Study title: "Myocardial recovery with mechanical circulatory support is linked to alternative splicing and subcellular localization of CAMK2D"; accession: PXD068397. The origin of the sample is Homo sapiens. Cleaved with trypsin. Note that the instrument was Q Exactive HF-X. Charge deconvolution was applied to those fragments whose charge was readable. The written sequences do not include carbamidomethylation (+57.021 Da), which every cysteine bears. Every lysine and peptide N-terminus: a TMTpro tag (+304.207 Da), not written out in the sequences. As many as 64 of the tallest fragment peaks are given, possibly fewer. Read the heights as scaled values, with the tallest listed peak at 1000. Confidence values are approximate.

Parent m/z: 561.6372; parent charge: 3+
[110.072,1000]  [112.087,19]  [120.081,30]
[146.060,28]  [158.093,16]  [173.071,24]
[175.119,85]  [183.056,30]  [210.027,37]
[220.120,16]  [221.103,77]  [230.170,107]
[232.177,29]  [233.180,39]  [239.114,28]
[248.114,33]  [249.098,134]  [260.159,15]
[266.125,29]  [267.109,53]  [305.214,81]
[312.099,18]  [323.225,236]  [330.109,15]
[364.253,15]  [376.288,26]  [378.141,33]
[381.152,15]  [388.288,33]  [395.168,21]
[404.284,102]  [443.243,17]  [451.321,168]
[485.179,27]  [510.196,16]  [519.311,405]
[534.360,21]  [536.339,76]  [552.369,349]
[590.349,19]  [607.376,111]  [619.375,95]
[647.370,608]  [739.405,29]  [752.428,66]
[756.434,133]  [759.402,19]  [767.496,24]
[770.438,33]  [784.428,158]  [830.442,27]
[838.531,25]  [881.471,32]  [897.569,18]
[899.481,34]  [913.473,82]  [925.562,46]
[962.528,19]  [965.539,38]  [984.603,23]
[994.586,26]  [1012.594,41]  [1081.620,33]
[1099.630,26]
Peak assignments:
ion	m/z
H immonium	110.072
b3+	647.370
b2+	519.311
y2+	552.369
y1+	451.321
b4+	784.428
int. HE-H2O	249.098
a4+	756.434
b1+	404.284
a3+	619.375
b5+	913.473
whole tag	305.214
y3-H2O+	752.428
int. HE	267.109
y4+	899.481
y3+	770.438
y4-H2O+	881.471
int. QH	266.125
int. HE-CO	239.114
int. HEW[+31.9898]	485.179
a1+	376.288
int. QHE	395.168
y2-H2O+	534.360
int. DQHE	510.196
int. DQH	381.152
Proposed peptide: VDQHEW[+31.9898]TK [90%]
Error: -1.4 ppm
Intensity explained: 70%
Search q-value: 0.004
Protein: Titin (TTN, Q8WZ42)
Location: 31001-31008
Taxon: Homo sapiens
Neutral mass: 1681.890 Da